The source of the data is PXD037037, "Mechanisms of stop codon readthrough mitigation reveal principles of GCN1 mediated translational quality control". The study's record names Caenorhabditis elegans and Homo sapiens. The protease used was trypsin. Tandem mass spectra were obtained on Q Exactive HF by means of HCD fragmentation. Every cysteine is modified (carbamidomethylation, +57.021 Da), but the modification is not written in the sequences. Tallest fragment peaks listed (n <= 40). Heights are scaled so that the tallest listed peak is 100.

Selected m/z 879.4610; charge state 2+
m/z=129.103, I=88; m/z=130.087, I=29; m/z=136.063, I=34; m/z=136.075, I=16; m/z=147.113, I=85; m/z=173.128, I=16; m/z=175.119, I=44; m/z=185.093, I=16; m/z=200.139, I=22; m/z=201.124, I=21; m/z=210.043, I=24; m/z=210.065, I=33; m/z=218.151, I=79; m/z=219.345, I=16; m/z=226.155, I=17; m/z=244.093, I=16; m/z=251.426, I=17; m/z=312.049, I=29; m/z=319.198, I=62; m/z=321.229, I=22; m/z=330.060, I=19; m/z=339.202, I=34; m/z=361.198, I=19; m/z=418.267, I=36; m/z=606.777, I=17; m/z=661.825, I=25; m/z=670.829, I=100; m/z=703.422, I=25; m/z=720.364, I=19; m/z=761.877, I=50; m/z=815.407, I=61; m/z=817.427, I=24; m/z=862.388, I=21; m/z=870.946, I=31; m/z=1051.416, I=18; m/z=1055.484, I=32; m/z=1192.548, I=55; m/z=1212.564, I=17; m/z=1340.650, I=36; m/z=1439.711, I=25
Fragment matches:
| m/z | ion |
|---|---|
| 129.103 | y1-H2O |
| 130.087 | y1-NH3 |
| 136.075 | imm(Y) |
| 147.113 | y1 |
| 200.139 | y2-H2O |
| 201.124 | y2-NH3 |
| 218.151 | y2 |
| 226.155 | b2 |
| 319.198 | y3 |
| 321.229 | b3-H2O |
| 339.202 | int(PLQ) |
| 418.267 | y4 |
| 661.825 | b11-H2O++ |
| 670.829 | b11++ |
| 703.422 | b6 |
| 720.364 | b12++ |
| 761.877 | b13-H2O++ |
| 815.407 | y14++ |
| 870.946 | precursor-NH3++ |
| 1055.484 | y9 |
| 1192.548 | y10 |
| 1340.650 | b11 |
| 1439.711 | b12 |
Putative peptide: KPLQVHYETEDVTAK - 0.99
Modifications: none | Calculated monoisotopic mass: 1756.8996 Da | Precursor error: +4.5 ppm | Intensity explained: 72% | Bonds covered: 8 of 14 | Residues whose order the peaks leave open: L3-V5, Y7-D11